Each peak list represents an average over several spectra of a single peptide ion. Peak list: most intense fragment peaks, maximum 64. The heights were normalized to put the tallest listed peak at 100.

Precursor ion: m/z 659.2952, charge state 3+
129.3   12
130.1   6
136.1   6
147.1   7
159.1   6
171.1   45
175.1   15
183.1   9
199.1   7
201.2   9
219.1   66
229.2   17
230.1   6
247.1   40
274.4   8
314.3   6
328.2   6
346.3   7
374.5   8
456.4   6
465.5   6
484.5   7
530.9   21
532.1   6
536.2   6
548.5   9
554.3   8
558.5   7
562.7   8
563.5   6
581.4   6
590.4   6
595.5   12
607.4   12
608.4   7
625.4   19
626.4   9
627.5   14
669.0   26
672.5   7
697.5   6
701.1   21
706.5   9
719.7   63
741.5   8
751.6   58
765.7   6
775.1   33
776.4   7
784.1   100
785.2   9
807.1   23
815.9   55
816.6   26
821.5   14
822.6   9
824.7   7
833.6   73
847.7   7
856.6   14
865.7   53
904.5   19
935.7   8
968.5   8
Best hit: DMVETFERPFEM(+15.99)C(+57.02)IR
Estimated probability: 99%
Alternative assignments: n/a
Share of listed intensity explained: 33%; Bonds covered: 9 of 14
Peaks accounted for:
129.3   12 unknown
130.1   6 unknown
136.1   6 unknown
147.1   7 unknown
159.1   6 unknown
171.1   45 unknown
175.1   15 y(1)
183.1   9 unknown
199.1   7 unknown
201.2   9 unknown
219.1   66 a(2)
229.2   17 unknown
230.1   6 unknown
247.1   40 b(2)
274.4   8 unknown
314.3   6 unknown
328.2   6 b(3)-H2O
346.3   7 b(3)
374.5   8 unknown
456.4   6 unknown
465.5   6 unknown
484.5   7 unknown
530.9   21 unknown
532.1   6 unknown
536.2   6 unknown
548.5   9 unknown
554.3   8 unknown
558.5   7 unknown
562.7   8 y(8)(2+)
563.5   6 unknown
581.4   6 unknown
590.4   6 unknown
595.5   12 y(4)
607.4   12 unknown
608.4   7 unknown
625.4   19 unknown
626.4   9 unknown
627.5   14 y(9)(2+)
669.0   26 unknown
672.5   7 unknown
697.5   6 unknown
701.1   21 y(10)(2+)
706.5   9 unknown
719.7   63 unknown
741.5   8 unknown
751.6   58 y(11)(2+)
765.7   6 unknown
775.1   33 unknown
776.4   7 unknown
784.1   100 unknown
785.2   9 unknown
807.1   23 unknown
815.9   55 y(12)(2+)
816.6   26 unknown
821.5   14 unknown
822.6   9 unknown
824.7   7 unknown
833.6   73 unknown
847.7   7 unknown
856.6   14 y(13)-H2O(2+)
865.7   53 y(13)(2+)
904.5   19 unknown
935.7   8 unknown
968.5   8 y(7)

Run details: Species sampled: Zea mays. These are HCD spectra. Expect fragment mass errors of up to 0.5 m/z.